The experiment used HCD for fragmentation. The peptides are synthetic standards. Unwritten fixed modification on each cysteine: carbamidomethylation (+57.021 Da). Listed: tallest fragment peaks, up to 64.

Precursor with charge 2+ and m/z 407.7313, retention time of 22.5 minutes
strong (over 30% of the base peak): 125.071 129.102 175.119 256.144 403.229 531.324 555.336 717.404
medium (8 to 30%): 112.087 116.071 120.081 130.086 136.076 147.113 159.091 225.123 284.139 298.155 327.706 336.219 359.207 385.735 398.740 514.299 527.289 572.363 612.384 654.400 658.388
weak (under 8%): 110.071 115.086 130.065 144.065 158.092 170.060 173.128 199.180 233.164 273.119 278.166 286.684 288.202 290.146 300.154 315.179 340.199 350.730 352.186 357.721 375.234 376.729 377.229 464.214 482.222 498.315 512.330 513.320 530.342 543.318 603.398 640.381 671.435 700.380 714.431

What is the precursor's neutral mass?
813.448 Da, which is the difference m/z − 1.00728 multiplied by 2.

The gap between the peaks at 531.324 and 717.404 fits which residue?
The peaks are 186.080 apart, matching tryptophan (W) with residue mass 186.079.

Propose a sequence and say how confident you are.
{"PWKLDR": "high"}

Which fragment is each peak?
112.087: R-NH3 immonium
158.092: y1-NH3
159.091: W immonium
175.119: y1
256.144: a2
273.119: y2-NH3
284.139: b2
290.146: y2
315.179: internal-WK
359.207: y5^2
403.229: y3
514.299: y4-NH3
531.324: y4
700.380: y5-NH3
717.404: y5